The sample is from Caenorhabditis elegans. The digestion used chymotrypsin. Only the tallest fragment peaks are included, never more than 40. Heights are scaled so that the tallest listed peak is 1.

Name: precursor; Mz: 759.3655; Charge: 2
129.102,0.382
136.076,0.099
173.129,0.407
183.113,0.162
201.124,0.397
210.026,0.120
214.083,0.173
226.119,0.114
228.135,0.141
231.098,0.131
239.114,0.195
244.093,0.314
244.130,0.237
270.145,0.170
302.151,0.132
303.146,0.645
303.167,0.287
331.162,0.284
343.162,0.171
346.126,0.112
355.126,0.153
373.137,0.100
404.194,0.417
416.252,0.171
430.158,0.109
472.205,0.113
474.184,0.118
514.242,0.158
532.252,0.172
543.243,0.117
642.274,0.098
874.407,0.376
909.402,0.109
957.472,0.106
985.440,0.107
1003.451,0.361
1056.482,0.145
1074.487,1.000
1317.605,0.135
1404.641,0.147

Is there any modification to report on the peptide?
No modifications to list.

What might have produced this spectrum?
#1 ISSGVAEDNLQTHF (firm)

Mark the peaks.
- 173.129: a2
- 183.113: b2-18
- 201.124: b2
- 226.119: internal-SGV-18
- 228.135: internal-NL
- 239.114: internal-TH
- 244.130: internal-SGV
- 270.145: b3-18
- 303.146: y2
- 331.162: internal-SSGV
- 343.162: internal-DNL
- 404.194: y3
- 430.158: internal-AEDN
- 472.205: internal-EDNL
- 514.242: y4-18
- 532.252: y4
- 874.407: y7
- 985.440: y8-18
- 1003.451: y8
- 1056.482: y9-18
- 1074.487: y9
- 1317.605: y12
- 1404.641: y13